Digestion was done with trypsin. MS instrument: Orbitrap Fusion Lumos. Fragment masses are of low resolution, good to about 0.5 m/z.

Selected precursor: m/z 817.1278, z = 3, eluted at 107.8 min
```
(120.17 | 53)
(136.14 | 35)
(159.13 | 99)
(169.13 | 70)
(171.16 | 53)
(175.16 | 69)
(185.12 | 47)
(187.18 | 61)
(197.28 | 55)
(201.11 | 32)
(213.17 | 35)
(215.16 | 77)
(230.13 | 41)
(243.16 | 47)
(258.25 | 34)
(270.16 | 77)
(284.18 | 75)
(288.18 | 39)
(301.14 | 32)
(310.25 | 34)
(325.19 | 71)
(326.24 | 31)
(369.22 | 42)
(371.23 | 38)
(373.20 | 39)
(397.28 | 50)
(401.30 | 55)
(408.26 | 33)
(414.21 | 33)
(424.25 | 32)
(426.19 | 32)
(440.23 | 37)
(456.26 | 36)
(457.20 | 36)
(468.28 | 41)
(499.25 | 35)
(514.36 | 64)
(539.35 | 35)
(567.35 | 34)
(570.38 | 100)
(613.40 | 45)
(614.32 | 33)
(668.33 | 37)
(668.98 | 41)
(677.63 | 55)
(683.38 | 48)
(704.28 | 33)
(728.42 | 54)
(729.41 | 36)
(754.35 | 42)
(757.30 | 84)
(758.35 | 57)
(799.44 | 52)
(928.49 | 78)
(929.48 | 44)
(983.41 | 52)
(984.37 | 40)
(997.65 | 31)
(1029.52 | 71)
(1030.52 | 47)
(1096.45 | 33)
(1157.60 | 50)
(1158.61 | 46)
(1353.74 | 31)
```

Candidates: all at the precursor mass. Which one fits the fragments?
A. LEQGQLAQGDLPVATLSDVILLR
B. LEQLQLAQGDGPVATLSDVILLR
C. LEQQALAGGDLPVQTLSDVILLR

C, namely LEQQALAGGDLPVQTLSDVILLR.

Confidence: 0.99
Assignments:
570.38 b5
928.49 y8
215.16 a2
270.16 y2-H2O
1029.52 y9
175.16 y1
514.36 y4
677.63 y12²⁺
401.30 y3
728.42 y6
983.41 b10
1157.60 y10
683.38 b6
1030.52 y9+i
243.16 b2
1158.61 y10+i
613.40 y5
929.48 y8+i
754.35 b7
984.37 b10+i
288.18 y2
371.23 b3
499.25 b4
1096.45 b11
1353.74 y12